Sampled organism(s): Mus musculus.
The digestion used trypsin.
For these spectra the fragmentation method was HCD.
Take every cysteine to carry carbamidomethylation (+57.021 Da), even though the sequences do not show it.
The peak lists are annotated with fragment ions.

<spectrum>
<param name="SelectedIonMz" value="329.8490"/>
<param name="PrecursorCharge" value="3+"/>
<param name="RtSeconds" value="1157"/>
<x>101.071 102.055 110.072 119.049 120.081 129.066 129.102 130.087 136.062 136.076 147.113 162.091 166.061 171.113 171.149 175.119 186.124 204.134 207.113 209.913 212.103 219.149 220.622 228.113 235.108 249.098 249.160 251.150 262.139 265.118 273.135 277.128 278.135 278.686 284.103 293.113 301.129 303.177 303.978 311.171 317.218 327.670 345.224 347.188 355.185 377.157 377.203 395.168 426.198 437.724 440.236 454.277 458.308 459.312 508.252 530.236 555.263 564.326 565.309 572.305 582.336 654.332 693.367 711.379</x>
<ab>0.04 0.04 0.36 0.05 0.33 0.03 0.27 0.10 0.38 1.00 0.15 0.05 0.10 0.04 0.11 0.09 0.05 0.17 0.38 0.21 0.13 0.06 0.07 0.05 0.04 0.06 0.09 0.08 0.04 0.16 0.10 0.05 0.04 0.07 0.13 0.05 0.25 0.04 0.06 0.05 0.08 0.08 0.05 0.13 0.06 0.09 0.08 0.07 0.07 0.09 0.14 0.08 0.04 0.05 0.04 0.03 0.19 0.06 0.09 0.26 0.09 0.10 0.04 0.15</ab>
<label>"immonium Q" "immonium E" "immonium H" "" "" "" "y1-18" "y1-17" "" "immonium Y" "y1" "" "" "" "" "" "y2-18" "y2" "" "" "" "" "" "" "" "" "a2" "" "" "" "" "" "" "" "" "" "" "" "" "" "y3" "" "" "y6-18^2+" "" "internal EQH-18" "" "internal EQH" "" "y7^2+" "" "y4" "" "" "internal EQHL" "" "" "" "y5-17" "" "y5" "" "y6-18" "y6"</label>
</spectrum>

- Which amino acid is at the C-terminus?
  Lysine, K.

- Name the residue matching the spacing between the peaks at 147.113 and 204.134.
  The distance between the peaks is 57.021, which fits the residue mass of glycine (G), 57.021.

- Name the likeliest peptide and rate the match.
  - LYEQHLGK, 0.99